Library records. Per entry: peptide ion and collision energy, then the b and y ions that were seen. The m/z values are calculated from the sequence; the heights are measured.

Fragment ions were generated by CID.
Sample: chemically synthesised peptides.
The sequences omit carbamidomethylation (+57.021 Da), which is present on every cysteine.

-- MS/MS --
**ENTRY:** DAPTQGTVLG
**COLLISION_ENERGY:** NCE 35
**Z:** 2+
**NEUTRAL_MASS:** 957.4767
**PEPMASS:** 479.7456
# m/e  INTENSITY  Annotation
187.071  9  b2
189.123  22  y2
284.124  4  b3
288.192  18  y3
385.172  28  b4
389.239  16  y4
446.261  61  y5
513.230  49  b5
570.252  13  b6
574.320  23  y6
671.299  32  b7
675.367  4  y7
770.368  100  b8
772.420  13  y8
843.457  1  y9
883.452  1  b9

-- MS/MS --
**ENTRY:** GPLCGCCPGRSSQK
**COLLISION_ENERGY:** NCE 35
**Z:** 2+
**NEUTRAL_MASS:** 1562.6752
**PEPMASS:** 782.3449
# m/e  INTENSITY  Annotation
268.166  5  b3
275.171  2  y2
362.203  5  y3
380.209  1  y7 2+
428.196  10  b4
449.235  14  y4
460.224  1  y8 2+
485.218  8  b5
540.240  1  y9 2+
558.231  5  b10 2+
568.750  4  y10 2+
601.747  4  b11 2+
605.337  9  y5
645.248  16  b6
645.263  16  b12 2+
648.766  100  y11 2+
662.358  17  y6
705.308  25  y12 2+
709.292  31  b13 2+
753.834  26  y13 2+
759.411  98  y7
805.279  16  b7
902.332  10  b8
919.441  42  y8
959.353  3  b9
1079.472  18  y9
1115.454  31  b10
1136.494  70  y10
1202.486  13  b11
1289.518  18  b12
1296.524  30  y11
1409.608  10  y12
1417.577  15  b13

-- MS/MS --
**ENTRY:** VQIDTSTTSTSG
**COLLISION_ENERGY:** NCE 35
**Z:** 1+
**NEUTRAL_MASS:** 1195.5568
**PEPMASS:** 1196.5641
# m/e  INTENSITY  Annotation
341.218  1  b3
351.151  1  y4
452.199  5  y5
456.245  5  b4
553.246  6  y6
557.293  18  b5
640.278  28  y7
644.325  20  b6
741.326  19  y8
745.373  36  b7
846.420  100  b8
856.353  15  y9
933.452  82  b9
969.437  37  y10
1034.500  76  b10
1097.496  2  y11
1121.532  93  b11

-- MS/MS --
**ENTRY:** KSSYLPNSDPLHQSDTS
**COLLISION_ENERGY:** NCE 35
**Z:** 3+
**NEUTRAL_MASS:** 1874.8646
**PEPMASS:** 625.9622
# m/e  INTENSITY  Annotation
207.098  3  y2
216.134  1  b2
290.160  1  b5 2+
303.166  1  b3
322.124  1  y3
394.183  2  y7 2+
395.708  5  b7 2+
409.157  1  y4
439.224  5  b8 2+
442.709  7  y8 2+
466.230  4  b4
496.738  16  b9 2+
500.223  5  y9 2+
537.215  8  y5
543.739  6  y10 2+
545.264  6  b10 2+
579.314  32  b5
600.760  7  y11 2+
601.806  11  b11 2+
649.286  6  y12 2+
670.336  9  b12 2+
674.274  4  y6
676.366  3  b6
705.828  4  y13 2+
734.365  11  b13 2+
777.881  22  b14 2+
787.358  3  y7
787.360  3  y14 2+
790.409  16  b7
835.394  70  b15 2+
874.392  36  y16 2+
877.441  15  b8
884.411  12  y8
885.918  100  b16 2+
992.468  15  b9
999.438  2  y9
1086.470  1  y10
1089.521  1  b10
1200.513  1  y11
1297.566  1  y12
1339.664  1  b12

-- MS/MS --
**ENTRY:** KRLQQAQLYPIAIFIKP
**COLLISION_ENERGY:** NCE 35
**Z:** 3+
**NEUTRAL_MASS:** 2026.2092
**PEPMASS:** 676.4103
# m/e  INTENSITY  Annotation
244.166  3  y2
285.203  1  b2
309.205  1  y5 2+
357.250  1  y3
363.224  1  b6 2+
398.287  1  b3
401.265  1  y7 2+
427.254  4  b7 2+
449.792  9  y8 2+
483.796  10  b8 2+
504.318  8  y4
526.346  4  b4
531.323  4  y9 2+
565.327  23  b9 2+
613.854  3  b10 2+
617.402  5  y5
654.405  12  b5
670.396  1  b11 2+
687.413  1  y12 2+
688.439  3  y6
705.914  10  b12 2+
725.442  3  b6
751.443  2  y13 2+
762.456  25  b13 2+
801.523  3  y7
815.472  1  y14 2+
835.991  40  b14 2+
853.500  4  b7
892.533  100  b15 2+
898.576  38  y8
956.580  33  b16 2+
966.584  4  b8
1061.639  8  y9
1129.648  8  b9
1174.723  2  y10
1226.700  1  b10
1302.782  1  y11
1339.784  1  b11
1373.819  1  y12
1410.822  1  b12
1523.906  1  b13
1670.974  1  b14
1784.058  1  b15

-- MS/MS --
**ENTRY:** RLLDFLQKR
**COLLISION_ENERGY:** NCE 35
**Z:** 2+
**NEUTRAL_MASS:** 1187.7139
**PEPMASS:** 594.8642
# m/e  INTENSITY  Annotation
175.119  10  y1
270.192  2  b2
303.214  2  y2
323.190  1  b5 2+
346.216  1  y5 2+
379.732  1  b6 2+
383.277  5  b3
403.730  1  y6 2+
431.272  2  y3
443.761  1  b7 2+
460.272  2  y7 2+
498.303  97  b4
507.808  3  b8 2+
516.814  17  y8 2+
544.357  6  y4
645.372  5  b5
691.425  100  y5
758.456  7  b6
806.452  6  y6
886.515  10  b7
919.536  5  y7
1014.609  44  b8
1032.620  9  y8

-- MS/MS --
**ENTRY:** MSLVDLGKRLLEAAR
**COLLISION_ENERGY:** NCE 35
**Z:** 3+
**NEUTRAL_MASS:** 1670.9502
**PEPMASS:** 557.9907
# m/e  INTENSITY  Annotation
159.100  1  y3 2+
175.119  1  y1
219.080  5  b2
246.156  1  y2
280.164  1  y5 2+
317.193  5  y3
332.164  6  b3
414.756  8  y7 2+
422.733  1  b8 2+
431.232  2  b4
446.236  4  y4
478.804  4  y8 2+
500.784  3  b9 2+
507.314  20  y9 2+
546.259  10  b5
559.320  1  y5
563.856  23  y10 2+
613.868  3  b11 2+
621.370  51  y11 2+
659.343  1  b6
670.904  100  y12 2+
672.404  5  y6
678.389  2  b12 2+
713.908  1  b13 2+
716.365  1  b7
727.446  58  y13 2+
749.427  1  b14 2+
828.505  1  y7
844.460  1  b8
1000.561  1  b9
1013.621  1  y9
1113.645  1  b10
1226.729  1  b11
1340.801  1  y12

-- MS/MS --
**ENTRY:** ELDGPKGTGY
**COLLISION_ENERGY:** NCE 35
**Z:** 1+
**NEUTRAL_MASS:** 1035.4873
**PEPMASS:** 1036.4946
# m/e  INTENSITY  Annotation
340.150  2  y3
358.161  1  b3
397.172  3  y4
415.182  1  b4
512.235  1  b5
525.267  7  y5
622.320  20  y6
640.330  6  b6
679.341  100  y7
697.352  7  b7
794.368  12  y8
798.399  16  b8
855.421  10  b9
907.452  7  y9

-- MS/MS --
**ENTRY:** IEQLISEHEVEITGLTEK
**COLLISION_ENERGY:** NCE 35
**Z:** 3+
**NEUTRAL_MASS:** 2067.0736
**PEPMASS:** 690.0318
# m/e  INTENSITY  Annotation
243.134  9  b2
245.647  1  y4 2+
274.158  1  y5 2+
276.155  2  y2
324.682  1  y6 2+
371.193  7  b3
377.203  7  y3
381.224  4  y7 2+
475.751  1  b8 2+
484.277  10  b4
490.287  5  y4
495.279  1  y9 2+
547.309  40  y5
559.801  4  y10 2+
589.806  14  b10 2+
597.361  18  b5
628.330  8  y11 2+
648.356  30  y6
654.328  35  b11 2+
684.393  1  b6
692.851  1  y12 2+
710.870  20  b12 2+
736.367  50  y13 2+
761.393  54  b13 2+
761.440  54  y7
789.904  7  b14 2+
792.909  24  y14 2+
813.435  2  b7
846.446  7  b15 2+
849.451  45  y15 2+
890.483  28  y8
896.970  5  b16 2+
913.481  100  y16 2+
950.494  2  b8
961.491  4  b17 2+
978.002  18  y17 2+
989.551  7  y9
1079.537  6  b9
1118.594  9  y10
1178.605  7  b10
1255.653  1  y11
1307.648  7  b11
1420.732  1  b12
1471.728  1  y13
1521.780  1  b13
1578.801  1  b14

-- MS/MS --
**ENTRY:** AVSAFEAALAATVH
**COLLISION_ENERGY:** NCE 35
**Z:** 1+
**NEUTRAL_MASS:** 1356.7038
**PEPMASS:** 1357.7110
# m/e  INTENSITY  Annotation
427.230  5  y4
476.250  1  b5
498.267  9  y5
605.293  5  b6
611.351  13  y6
676.330  14  b7
682.388  10  y7
747.367  19  b8
753.425  1  y8
860.451  68  b9
882.468  3  y9
931.488  100  b10
1002.525  52  b11
1100.573  12  y11
1103.573  22  b12
1187.605  17  y12
1202.642  10  b13
1286.674  1  y13

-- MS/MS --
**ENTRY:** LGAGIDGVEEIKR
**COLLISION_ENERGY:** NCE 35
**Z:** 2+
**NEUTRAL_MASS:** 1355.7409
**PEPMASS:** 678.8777
# m/e  INTENSITY  Annotation
242.150  2  b3
299.171  11  b4
303.214  5  y2
387.229  1  y6 2+
412.255  8  b5
415.740  6  y7 2+
416.298  13  y3
473.254  5  y8 2+
527.282  23  b6
529.796  9  y9 2+
545.341  16  y4
558.306  38  y10 2+
584.304  2  b7
591.822  1  b12 2+
593.825  46  y11 2+
622.336  53  y12 2+
674.383  6  y5
683.372  1  b8
773.452  8  y6
812.415  5  b9
830.473  93  y7
941.457  8  b10
945.500  100  y8
1054.542  6  b11
1058.584  10  y9
1115.605  9  y10
1182.636  5  b12
1186.643  2  y11
1243.664  1  y12

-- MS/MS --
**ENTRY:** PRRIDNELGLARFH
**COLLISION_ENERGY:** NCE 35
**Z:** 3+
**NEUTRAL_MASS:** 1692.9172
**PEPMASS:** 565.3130
# m/e  INTENSITY  Annotation
205.635  3  b3 2+
230.127  1  y3 2+
254.161  3  b2
262.177  3  b4 2+
265.645  1  y4 2+
303.145  4  y2
319.690  100  b5 2+
322.187  2  y5 2+
350.698  2  y6 2+
376.712  6  b6 2+
407.240  2  y7 2+
410.262  5  b3
441.233  23  b7 2+
459.246  2  y3
471.761  5  y8 2+
497.775  12  b8 2+
523.346  3  b4
526.286  7  b9 2+
528.783  2  y9 2+
530.283  13  y4
582.828  4  b10 2+
586.296  1  y10 2+
618.346  9  b11 2+
638.373  3  b5
643.367  6  y5
696.397  8  b12 2+
700.389  29  y6
720.889  3  y12 2+
752.416  1  b6
769.931  5  b13 2+
813.473  15  y7
881.459  1  b7
942.516  3  y8
994.543  1  b8
1051.564  1  b9
1056.558  26  y9
1171.585  1  y10
1235.686  1  b11
1284.670  1  y11

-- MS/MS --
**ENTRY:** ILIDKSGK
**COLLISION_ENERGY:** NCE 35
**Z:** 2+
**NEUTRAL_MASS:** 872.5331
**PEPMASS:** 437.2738
# m/e  INTENSITY  Annotation
147.113  1  y1
204.134  1  y2
227.175  28  b2
267.648  1  y5 2+
291.166  3  y3
292.194  1  b5 2+
324.190  7  y6 2+
340.259  2  b3
364.221  1  b7 2+
380.732  15  y7 2+
419.261  10  y4
455.286  3  b4
534.288  17  y5
583.381  1  b5
647.372  100  y6
670.413  1  b6
727.435  1  b7
760.456  9  y7